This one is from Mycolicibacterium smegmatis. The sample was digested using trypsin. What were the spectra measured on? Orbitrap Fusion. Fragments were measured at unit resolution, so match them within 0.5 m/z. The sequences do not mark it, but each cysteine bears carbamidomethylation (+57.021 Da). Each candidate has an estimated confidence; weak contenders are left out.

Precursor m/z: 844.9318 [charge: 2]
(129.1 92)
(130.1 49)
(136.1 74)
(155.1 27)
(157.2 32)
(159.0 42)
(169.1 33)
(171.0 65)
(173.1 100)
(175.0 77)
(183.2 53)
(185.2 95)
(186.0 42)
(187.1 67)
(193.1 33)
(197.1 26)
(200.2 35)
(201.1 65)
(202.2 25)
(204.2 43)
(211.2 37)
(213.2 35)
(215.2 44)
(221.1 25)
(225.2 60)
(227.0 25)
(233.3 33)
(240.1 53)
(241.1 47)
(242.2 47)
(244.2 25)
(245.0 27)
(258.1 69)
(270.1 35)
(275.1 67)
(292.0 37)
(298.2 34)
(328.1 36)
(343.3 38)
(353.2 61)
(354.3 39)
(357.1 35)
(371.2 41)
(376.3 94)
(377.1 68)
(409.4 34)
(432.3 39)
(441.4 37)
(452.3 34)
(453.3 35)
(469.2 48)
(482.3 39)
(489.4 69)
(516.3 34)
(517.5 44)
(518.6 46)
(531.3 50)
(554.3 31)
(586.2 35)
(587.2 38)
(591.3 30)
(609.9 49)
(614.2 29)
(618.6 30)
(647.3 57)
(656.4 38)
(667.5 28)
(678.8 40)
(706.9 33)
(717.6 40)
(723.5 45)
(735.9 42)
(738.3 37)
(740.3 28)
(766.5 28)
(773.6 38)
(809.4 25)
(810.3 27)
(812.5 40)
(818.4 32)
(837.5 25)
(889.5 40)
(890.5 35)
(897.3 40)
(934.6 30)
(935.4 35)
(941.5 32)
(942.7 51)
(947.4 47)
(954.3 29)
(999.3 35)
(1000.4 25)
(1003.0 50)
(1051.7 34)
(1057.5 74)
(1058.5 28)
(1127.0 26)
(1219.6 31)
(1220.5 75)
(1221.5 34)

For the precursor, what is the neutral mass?
The m/z less the proton mass (1.00728), all multiplied by 2, is 1687.849 Da.

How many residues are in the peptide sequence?
Residue count: 16.

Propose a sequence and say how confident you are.
IGVTVYDMSSFITAGK, probability 99%

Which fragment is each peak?
Imm-Y (136.1), b2 (171.0), y2 (204.2), a3 (242.2), b3 (270.1), y3 (275.1), b4 (371.2), y4 (376.3), y5 (489.4), y7 (723.5), y8 (810.3), y9 (941.5), y11 (1219.6)